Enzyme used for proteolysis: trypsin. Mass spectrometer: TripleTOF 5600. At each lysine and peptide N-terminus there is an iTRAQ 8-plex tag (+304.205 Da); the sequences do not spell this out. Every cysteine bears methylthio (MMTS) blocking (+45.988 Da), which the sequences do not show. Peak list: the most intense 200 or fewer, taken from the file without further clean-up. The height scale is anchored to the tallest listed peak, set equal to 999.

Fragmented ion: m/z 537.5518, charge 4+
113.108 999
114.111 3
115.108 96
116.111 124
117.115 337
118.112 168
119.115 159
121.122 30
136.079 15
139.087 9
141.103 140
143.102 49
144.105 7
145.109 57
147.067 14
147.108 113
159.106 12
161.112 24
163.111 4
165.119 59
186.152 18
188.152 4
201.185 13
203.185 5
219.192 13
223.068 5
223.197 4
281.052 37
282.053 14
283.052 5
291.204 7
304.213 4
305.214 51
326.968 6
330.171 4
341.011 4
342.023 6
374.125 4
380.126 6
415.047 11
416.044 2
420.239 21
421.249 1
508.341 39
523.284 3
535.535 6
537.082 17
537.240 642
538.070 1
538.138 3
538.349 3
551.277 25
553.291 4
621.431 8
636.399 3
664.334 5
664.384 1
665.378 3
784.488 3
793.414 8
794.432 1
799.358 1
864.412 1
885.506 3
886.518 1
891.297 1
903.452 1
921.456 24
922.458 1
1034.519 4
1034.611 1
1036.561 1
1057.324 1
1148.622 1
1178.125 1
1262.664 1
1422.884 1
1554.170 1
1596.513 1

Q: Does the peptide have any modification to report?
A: No reportable modification.

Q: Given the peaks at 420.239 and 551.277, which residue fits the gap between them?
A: Here the gap is 131.038, a match for methionine (M) with its residue mass of 131.040.

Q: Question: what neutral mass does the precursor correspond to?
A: 2146.178 Da = 4 × (m/z − 1.00728).

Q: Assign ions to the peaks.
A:
508.34: y2
621.43: y3
784.49: y4
420.24: b1
551.28: b2
793.41: b4
921.46: b6
1262.66: b9
903.45: b6-H2O
523.28: a2
136.08: imm. Y
305.21: intact tag
113.11: tag reporter
114.11: tag reporter
115.11: tag reporter
116.11: tag reporter
117.12: tag reporter
118.11: tag reporter
119.12: tag reporter
121.12: tag reporter
922.46: b6 isotope

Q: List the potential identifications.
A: DMLEAGILDTYLGK (0.99)

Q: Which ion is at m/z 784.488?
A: It is y4 at m/z 784.488: the last 4 residues (YLGK), charge 1+.